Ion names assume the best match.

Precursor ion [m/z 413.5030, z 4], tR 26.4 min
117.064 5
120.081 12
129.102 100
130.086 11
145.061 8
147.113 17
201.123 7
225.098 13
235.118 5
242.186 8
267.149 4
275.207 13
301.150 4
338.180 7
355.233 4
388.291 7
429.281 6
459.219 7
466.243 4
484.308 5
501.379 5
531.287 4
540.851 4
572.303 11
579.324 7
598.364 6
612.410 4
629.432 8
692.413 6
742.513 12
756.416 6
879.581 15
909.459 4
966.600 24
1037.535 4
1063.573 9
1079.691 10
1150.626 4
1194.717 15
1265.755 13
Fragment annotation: 147.113 y1 +K; 275.207 y2 +K; 388.291 y3 +I; 501.379 y4 +I; 629.432 y5 +Q; 742.513 y6 +I; 879.581 y7 +H; 966.600 y8 +S; 1079.691 y9 +L; 1194.717 y10 +D; 1265.755 y11 +A; 242.186 b2 +LK; 572.303 b6; 1150.626 b11; 129.102 y1-H2O; 130.086 y1-NH3; 612.410 y5-NH3; 145.061 GS internal; 201.123 LS internal; 225.098 SH internal; 338.180 LSH internal; 355.233 IQI internal; 466.243 SHIQ internal
Matches:
1. LKGSADLSHIQIIKK	very strong
Modified residues: none
Chemical formula: C74H131N21O21
Calculated monoisotopic mass: 1649.9828 Da
Backbone bonds with an ion: 12 of 14
From protein: CCT-beta (SMACR_03648, A0A8S9A137)
Protein's organism: Sordaria macrospora

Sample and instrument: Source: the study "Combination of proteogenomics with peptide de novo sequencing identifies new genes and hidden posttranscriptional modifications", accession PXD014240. Source organism: Sordaria macrospora. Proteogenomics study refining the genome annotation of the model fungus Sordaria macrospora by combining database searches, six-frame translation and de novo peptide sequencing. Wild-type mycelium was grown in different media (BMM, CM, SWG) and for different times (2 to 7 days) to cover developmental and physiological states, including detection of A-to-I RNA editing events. The protease here was trypsin.